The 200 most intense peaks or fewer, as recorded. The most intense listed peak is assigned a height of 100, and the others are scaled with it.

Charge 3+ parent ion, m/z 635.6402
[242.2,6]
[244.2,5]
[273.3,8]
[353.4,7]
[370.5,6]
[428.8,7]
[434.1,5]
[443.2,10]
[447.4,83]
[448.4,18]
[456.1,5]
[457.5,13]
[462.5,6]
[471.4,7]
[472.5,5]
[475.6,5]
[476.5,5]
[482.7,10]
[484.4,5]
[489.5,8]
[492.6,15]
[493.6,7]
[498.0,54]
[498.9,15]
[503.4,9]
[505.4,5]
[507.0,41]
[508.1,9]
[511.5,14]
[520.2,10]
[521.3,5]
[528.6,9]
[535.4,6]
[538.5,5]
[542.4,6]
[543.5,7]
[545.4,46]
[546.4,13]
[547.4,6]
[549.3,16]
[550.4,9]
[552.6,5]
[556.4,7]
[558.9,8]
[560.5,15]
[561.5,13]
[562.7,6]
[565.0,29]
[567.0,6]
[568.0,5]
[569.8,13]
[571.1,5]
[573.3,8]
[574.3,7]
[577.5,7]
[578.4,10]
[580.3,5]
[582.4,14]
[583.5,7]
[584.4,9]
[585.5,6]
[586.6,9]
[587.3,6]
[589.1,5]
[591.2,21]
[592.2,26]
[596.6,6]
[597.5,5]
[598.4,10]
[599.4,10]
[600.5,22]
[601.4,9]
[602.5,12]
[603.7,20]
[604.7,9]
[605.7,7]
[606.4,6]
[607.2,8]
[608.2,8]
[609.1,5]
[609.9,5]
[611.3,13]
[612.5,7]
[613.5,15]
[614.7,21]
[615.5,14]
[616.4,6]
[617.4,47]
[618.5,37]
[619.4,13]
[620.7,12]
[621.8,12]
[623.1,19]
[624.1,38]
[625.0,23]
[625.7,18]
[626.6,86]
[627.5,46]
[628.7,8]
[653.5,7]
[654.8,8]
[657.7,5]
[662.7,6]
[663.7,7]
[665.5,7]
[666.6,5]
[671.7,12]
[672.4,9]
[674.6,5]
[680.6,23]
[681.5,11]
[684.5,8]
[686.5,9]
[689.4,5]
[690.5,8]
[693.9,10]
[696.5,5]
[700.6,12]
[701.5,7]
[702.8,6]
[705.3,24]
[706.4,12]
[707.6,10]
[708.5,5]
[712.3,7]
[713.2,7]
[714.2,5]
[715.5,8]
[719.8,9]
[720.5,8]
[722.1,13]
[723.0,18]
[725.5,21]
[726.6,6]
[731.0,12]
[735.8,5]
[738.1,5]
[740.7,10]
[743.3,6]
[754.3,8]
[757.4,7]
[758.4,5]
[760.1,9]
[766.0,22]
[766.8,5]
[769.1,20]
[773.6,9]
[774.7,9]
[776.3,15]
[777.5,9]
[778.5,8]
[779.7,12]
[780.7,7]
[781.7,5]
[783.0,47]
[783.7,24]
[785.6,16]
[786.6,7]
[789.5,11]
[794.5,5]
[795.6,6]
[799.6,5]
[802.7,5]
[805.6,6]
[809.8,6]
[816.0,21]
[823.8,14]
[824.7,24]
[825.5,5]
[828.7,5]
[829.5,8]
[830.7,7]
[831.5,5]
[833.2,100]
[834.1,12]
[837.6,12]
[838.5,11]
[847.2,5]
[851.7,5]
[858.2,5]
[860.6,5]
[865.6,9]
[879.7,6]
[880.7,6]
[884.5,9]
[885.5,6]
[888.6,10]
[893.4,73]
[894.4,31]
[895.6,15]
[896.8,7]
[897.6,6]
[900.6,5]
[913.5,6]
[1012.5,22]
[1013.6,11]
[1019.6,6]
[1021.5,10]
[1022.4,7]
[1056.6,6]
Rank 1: DKNVGTGLVGAPAC(+57.02)GDVM(+15.99)K, probable, 90%
Modified residues: carbamidomethylation on C14 and oxidation on M18
Elemental formula: C78H133N23O28S2
Error: -7.6 ppm
Bond coverage: 4 of 18
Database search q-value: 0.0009
Precursor neutral mass: 1903.899 Da
Order taken from the database: D1-G7, L8-V9, P12-K19
Fragment annotation: 447.4 (y8^2); 893.4 (y8); 498.0 (b11-18^2); 617.4 (y12^2); 507.0 (b11^2); 894.4 (y8 iso1); 1012.5 (b11); 511.5 (y10^2); 1013.6 (b11 iso1); 482.7 (y9^2); 1021.5 (y10); 884.5 (b9); 672.4 (b7); 1022.4 (y10 iso1); 885.5 (b9 iso1)

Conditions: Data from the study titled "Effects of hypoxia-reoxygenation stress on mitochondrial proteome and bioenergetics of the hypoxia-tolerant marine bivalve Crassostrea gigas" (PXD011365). In terms of species, the sample is from Magallana gigas. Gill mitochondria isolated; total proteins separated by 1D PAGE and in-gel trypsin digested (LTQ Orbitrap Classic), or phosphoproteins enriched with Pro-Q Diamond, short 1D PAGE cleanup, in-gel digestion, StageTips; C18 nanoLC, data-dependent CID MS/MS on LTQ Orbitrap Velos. Sample conditions: material: gill mitochondria; extract: phosphoprotein-enriched mitochondrial proteins. The digest was prepared with trypsin. Fragment tolerance: 0.5 m/z.